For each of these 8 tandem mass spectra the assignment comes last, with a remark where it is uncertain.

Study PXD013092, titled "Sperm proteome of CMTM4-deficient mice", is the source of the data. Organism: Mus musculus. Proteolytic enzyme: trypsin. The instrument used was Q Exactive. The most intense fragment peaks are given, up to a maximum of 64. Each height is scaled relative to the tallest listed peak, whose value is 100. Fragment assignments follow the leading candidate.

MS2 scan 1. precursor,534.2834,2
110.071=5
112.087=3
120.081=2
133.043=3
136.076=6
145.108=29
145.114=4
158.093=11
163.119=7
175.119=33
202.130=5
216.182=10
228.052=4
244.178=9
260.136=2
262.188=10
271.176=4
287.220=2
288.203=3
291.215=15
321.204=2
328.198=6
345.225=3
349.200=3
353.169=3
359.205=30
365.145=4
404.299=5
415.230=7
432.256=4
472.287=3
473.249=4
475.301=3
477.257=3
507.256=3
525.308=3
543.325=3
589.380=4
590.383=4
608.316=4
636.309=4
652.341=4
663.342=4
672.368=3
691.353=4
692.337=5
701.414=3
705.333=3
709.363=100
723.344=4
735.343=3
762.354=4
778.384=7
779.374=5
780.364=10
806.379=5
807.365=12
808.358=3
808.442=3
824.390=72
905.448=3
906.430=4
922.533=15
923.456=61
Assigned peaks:
m/z 709.36: y7
m/z 824.39: y8
m/z 175.12: y1
m/z 359.21: b2
m/z 145.11: tag ion
m/z 807.37: y8-17
m/z 158.09: y1-17
m/z 780.36: b7
m/z 216.18: a1
m/z 244.18: b1
m/z 415.23: y4-17
m/z 136.08: imm Y
m/z 328.20: y3-17
m/z 692.34: y7-17
m/z 806.38: y8-18
m/z 473.25: b4
m/z 608.32: a5
m/z 636.31: b5
m/z 271.18: y2-17
m/z 691.35: y7-18
m/z 432.26: y4
m/z 652.34: y6
m/z 762.35: b7-18
m/z 723.34: b6
m/z 365.15: GGYS internal
m/z 345.23: y3
m/z 112.09: imm R-17
m/z 288.20: y2
m/z 705.33: b6-18
ID: [+144.1021]-VN[+0.9840]GGYSGLR (99%)
Modified residues: an iTRAQ 4-plex tag on the N-terminus and deamidation on N2
Calculated monoisotopic mass: 1066.5529 Da
Error: -0.6 ppm
Bonds covered: 8 of 8
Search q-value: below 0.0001
Neutral mass: 1066.552 Da

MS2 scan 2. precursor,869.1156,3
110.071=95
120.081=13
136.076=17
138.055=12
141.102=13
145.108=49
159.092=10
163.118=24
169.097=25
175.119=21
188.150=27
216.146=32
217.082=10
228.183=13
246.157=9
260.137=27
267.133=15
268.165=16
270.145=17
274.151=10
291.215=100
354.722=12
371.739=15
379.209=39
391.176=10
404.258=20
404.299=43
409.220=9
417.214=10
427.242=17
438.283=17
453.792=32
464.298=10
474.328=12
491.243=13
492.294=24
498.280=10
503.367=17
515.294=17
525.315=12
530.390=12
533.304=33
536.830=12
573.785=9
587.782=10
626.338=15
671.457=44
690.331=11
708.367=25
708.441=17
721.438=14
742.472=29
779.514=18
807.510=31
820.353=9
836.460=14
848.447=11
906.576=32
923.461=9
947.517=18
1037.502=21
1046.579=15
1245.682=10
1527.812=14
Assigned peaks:
m/z 291.22: y1
m/z 110.07: imm H
m/z 145.11: tag ion
m/z 671.46: y5
m/z 404.30: y2
m/z 379.21: b2
m/z 216.15: b1
m/z 188.15: a1
m/z 708.37: b5
m/z 492.29: b3
m/z 1037.50: b9
m/z 136.08: imm Y
m/z 270.15: TPA internal
m/z 503.37: y3
m/z 268.17: PAV internal
m/z 587.78: b10(2+)
m/z 159.09: imm W
m/z 464.30: a3
m/z 923.46: b8
ID: [+144.1021]-AYITDGGTNHVWDQETPAVLK[+144.1021] picked at isotope +2 (95%)
Modified residues: an iTRAQ 4-plex tag on the N-terminus and an iTRAQ 4-plex tag on K21
Calculated monoisotopic mass: 2602.3271 Da
Bonds covered: 11 of 20
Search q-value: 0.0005
Neutral mass: 2604.325 Da (M+2 peak)

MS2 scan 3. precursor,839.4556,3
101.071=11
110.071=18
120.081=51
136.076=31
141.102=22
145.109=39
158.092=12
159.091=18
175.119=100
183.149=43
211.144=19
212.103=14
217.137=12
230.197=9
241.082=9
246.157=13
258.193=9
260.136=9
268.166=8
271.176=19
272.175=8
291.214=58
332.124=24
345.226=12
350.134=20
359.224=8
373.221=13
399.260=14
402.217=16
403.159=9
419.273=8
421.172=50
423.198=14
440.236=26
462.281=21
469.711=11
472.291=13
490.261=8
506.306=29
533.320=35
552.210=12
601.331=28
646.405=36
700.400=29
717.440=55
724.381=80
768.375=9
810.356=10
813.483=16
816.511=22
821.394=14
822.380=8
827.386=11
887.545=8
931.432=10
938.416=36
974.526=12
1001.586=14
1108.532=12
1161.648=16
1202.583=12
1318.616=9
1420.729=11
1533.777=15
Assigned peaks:
m/z 175.12: y1
m/z 717.44: b6
m/z 120.08: imm F
m/z 145.11: tag ion
m/z 646.41: b5
m/z 533.32: b4
m/z 136.08: imm Y
m/z 440.24: y4
m/z 816.51: b7
m/z 462.28: b3
m/z 110.07: imm H
m/z 1001.59: b10
m/z 158.09: y1-17
m/z 1202.58: y11
m/z 931.43: y8
m/z 768.38: y7
m/z 887.55: b8
ID: [+144.1021]-FGLALAVAGGVVNSALYNVDAGHR picked at isotope +1 (95%)
Modified residues: an iTRAQ 4-plex tag on the N-terminus
Calculated monoisotopic mass: 2514.3465 Da
Bonds covered: 12 of 23
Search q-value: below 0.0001
Neutral mass: 2515.345 Da (M+1 peak)

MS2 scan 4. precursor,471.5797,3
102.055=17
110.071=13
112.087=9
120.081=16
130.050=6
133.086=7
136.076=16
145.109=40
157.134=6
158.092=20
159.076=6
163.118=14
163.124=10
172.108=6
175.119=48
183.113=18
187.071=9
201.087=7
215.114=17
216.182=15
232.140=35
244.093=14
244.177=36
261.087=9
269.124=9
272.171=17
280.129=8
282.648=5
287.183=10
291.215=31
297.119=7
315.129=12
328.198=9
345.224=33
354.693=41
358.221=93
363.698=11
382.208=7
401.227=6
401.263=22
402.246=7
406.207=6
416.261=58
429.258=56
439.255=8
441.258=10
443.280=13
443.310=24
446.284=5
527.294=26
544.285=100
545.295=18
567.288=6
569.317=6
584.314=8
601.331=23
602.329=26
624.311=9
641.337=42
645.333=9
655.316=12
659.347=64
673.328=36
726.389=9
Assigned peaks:
m/z 544.29: b4
m/z 358.22: b2
m/z 416.26: y4
m/z 429.26: b3
m/z 175.12: y1
m/z 641.34: y7
m/z 145.11: tag ion
m/z 673.33: b5
m/z 244.18: b1
m/z 232.14: y2
m/z 345.22: y3
m/z 527.29: y5
m/z 401.26: a3
m/z 158.09: y1-17
m/z 102.06: imm E
m/z 215.11: y2-17
m/z 216.18: a1
m/z 655.32: b5-18
m/z 645.33: a5
m/z 187.07: AD internal
m/z 328.20: y3-17
m/z 112.09: imm R-17
m/z 624.31: y7-17
m/z 584.31: y6
m/z 297.12: GGE[-18.0106]A internal
m/z 567.29: y6-17
m/z 159.08: AD-28 internal
ID: [+144.1021]-VNADEVGGE[-18.0106]ALGR (80%)
Neutral mass: 1411.717 Da

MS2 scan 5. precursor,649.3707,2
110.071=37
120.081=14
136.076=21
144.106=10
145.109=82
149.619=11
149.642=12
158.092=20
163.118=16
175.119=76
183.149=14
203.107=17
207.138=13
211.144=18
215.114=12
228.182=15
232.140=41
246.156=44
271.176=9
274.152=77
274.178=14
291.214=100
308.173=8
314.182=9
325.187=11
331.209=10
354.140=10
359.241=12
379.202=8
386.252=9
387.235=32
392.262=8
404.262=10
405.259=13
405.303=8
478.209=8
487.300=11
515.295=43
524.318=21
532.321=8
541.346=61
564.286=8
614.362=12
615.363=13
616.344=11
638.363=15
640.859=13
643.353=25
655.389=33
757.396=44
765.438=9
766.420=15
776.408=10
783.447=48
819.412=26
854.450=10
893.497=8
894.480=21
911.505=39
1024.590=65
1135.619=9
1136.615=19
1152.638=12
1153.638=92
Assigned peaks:
m/z 145.11: tag ion
m/z 274.15: b1
m/z 175.12: y1
m/z 1024.59: y9
m/z 541.35: y5
m/z 783.45: y7
m/z 246.16: a1
m/z 757.40: b5
m/z 515.30: b3
m/z 232.14: y2
m/z 911.51: y8
m/z 655.39: y6
m/z 387.24: b2
m/z 643.35: b4
m/z 894.48: y8-17
m/z 524.32: y5-17
m/z 158.09: y1-17
m/z 211.14: PL internal
m/z 638.36: y6-17
m/z 766.42: y7-17
m/z 183.15: PL-28 internal
m/z 615.36: a4
m/z 640.86: prec-17(2+)
m/z 359.24: a2
m/z 215.11: y2-17
m/z 325.19: NPL internal
m/z 487.30: a3
m/z 854.45: b6
m/z 331.21: y3
m/z 271.18: y5(2+)
m/z 314.18: y3-17
ID: [+144.1021]-ELQQNPLVGR (99%)
Modified residues: an iTRAQ 4-plex tag on the N-terminus
Calculated monoisotopic mass: 1296.7272 Da
Error: -0.3 ppm
Bonds covered: 9 of 9
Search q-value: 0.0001
Neutral mass: 1296.727 Da
Peptide ends: one end was not made by the enzyme

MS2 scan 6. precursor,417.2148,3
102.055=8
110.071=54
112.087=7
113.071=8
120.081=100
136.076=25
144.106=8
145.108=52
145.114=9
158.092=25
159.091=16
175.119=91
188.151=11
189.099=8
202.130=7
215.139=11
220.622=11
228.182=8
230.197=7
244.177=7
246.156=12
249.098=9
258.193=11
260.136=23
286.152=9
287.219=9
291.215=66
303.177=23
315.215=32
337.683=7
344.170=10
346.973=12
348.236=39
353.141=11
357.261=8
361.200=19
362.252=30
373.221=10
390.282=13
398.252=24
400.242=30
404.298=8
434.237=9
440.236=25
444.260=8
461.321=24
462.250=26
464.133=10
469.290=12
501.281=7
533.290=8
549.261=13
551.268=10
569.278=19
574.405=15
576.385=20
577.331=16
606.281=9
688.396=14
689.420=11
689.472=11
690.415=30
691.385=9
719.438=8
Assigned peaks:
m/z 120.08: imm F
m/z 175.12: y1
m/z 110.07: imm H
m/z 145.11: tag ion
m/z 315.22: b2
m/z 462.25: b3
m/z 158.09: y1-17
m/z 440.24: y3
m/z 398.25: b3-64
m/z 303.18: y2
m/z 569.28: y4
m/z 469.29: b4-64
m/z 220.62: y3(2+)
m/z 551.27: y4-18
m/z 287.22: a2
m/z 286.15: y2-17
m/z 533.29: b4
m/z 102.06: imm E
m/z 202.13: b1
m/z 112.09: imm R-17
ID: [+144.1021]-GLM[+15.9949]AFEHQR picked at isotope +1 (99%)
Modified residues: an iTRAQ 4-plex tag on the N-terminus and oxidation on M3
Calculated monoisotopic mass: 1247.6203 Da
Bonds covered: 8 of 8
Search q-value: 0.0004
Neutral mass: 1248.623 Da (M+1 peak)

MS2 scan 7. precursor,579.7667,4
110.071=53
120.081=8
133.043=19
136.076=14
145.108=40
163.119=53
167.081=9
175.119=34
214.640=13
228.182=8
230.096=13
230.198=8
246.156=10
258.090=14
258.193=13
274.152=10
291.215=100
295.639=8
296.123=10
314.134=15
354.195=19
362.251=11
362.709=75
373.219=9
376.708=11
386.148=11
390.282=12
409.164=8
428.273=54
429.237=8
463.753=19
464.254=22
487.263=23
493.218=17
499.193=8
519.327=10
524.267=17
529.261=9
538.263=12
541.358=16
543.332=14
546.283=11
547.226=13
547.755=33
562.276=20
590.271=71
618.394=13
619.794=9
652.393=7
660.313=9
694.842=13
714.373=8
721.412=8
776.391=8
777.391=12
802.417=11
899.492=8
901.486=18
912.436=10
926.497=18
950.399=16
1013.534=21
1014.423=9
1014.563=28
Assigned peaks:
m/z 590.27: y5
m/z 110.07: imm H
m/z 145.11: tag ion
m/z 175.12: y1
m/z 133.04: imm C(cam)
m/z 493.22: y4
m/z 136.08: imm Y
m/z 258.19: b1
m/z 538.26: b8(2+)
m/z 546.28: b3
m/z 386.15: QC[+57.0215]P internal
m/z 619.79: b9(2+)
m/z 529.26: b3-17
m/z 295.64: y5(2+)
m/z 230.20: a1
m/z 714.37: b5
ID: [+144.1021]-LQC[+57.0215]PAHSHYTNC[+57.0215]LPAC[+57.0215]SR (85%)
Modified residues: an iTRAQ 4-plex tag on the N-terminus, carbamidomethylation on C3, carbamidomethylation on C12 and carbamidomethylation on C16
Calculated monoisotopic mass: 2315.0480 Da
Error: -4.4 ppm
Bonds covered: 8 of 17
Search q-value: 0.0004
Neutral mass: 2315.038 Da
Peptide ends: one end was not made by the enzyme

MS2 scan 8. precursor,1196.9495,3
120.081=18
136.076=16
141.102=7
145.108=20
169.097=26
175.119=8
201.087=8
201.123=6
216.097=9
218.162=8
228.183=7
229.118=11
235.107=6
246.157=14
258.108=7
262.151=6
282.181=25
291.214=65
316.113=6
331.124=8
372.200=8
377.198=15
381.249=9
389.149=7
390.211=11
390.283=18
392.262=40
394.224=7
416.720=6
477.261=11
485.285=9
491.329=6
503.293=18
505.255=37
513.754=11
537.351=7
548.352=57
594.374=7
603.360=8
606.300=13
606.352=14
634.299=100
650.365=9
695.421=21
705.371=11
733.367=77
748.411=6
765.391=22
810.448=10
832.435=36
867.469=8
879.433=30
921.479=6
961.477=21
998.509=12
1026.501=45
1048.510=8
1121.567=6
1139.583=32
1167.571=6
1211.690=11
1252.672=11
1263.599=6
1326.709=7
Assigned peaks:
m/z 634.30: b4
m/z 733.37: b5
m/z 291.21: y1
m/z 505.26: b3
m/z 832.44: b6
m/z 169.10: PA internal
m/z 282.18: PAL internal
m/z 961.48: b7
m/z 695.42: y5
m/z 145.11: tag ion
m/z 120.08: imm F
m/z 390.28: y2
m/z 377.20: b2
m/z 246.16: b1
m/z 606.35: y8(2+)
m/z 606.30: a4
m/z 229.12: EV internal
m/z 1211.69: y8
m/z 477.26: a3
m/z 705.37: a5
m/z 810.45: y6
m/z 216.10: SQ internal
m/z 381.25: PALV internal
m/z 218.16: a1
m/z 1048.51: b8
m/z 201.09: EA internal
m/z 594.37: y4
m/z 141.10: PA-28 internal
m/z 537.35: y3
m/z 258.11: QE internal
m/z 389.15: MQE internal
m/z 1326.71: y9
m/z 235.11: FS internal
m/z 921.48: y7-18
m/z 1263.60: b10
m/z 201.12: EV-28 internal
ID: [+144.1021]-TMQEVVESSQPALVEAFSALDK[+144.1021]EDTGFVK[+144.1021] picked at isotope +1 (90%) or [+144.1021]-TMQEVVESSQ[+0.9840]PALVEAFSALDK[+144.1021]EDTGFVK[+144.1021] (5%)
A deamidated peptide is hard to tell from a heavier isotope of the unmodified one.
Modified residues: an iTRAQ 4-plex tag on the N-terminus, an iTRAQ 4-plex tag on K22 and an iTRAQ 4-plex tag on K29
Calculated monoisotopic mass: 3586.8442 Da
Bonds covered: 17 of 28
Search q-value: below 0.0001
Neutral mass: 3587.827 Da (M+1 peak)